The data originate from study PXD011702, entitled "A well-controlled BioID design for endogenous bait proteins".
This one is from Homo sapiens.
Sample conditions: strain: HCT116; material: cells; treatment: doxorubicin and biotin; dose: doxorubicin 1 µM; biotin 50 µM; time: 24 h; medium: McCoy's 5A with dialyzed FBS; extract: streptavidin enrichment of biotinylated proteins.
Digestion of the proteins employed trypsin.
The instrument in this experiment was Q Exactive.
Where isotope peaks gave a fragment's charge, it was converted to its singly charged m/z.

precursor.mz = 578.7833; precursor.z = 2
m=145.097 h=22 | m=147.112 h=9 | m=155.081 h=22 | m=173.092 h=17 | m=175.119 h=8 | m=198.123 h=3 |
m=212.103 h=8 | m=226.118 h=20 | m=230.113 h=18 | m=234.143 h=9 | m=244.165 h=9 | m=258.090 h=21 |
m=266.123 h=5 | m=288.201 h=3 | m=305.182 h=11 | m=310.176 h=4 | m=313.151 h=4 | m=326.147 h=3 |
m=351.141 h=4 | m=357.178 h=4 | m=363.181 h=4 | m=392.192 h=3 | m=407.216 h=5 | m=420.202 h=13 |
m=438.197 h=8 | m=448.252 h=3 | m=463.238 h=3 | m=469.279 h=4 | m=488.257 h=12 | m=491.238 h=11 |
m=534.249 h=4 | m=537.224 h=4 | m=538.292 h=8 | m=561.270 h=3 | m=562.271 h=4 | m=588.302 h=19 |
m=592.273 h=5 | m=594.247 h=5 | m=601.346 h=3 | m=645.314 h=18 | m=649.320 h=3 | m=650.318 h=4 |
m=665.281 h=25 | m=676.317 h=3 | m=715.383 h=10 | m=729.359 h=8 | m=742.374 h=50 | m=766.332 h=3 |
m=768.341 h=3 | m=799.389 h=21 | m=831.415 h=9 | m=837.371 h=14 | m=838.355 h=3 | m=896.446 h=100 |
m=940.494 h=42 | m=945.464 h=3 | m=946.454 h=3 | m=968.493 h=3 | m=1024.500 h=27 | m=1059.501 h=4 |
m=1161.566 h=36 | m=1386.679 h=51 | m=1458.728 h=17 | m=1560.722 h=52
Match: PNNTSSSPQPK
Match confidence: 0.65
Alternatives: something else (prob. 0.35)
Assigned peaks:
147.112  y(1)
244.165  y(2)
469.279  y(4)
831.415  y(8)
945.464  y(9)
1059.501  y(10)
212.103  b(2)
326.147  b(3)
538.292  y(5)-H2O
357.178  y(7)-NH3(2+)
407.216  y(8)-H2O(2+)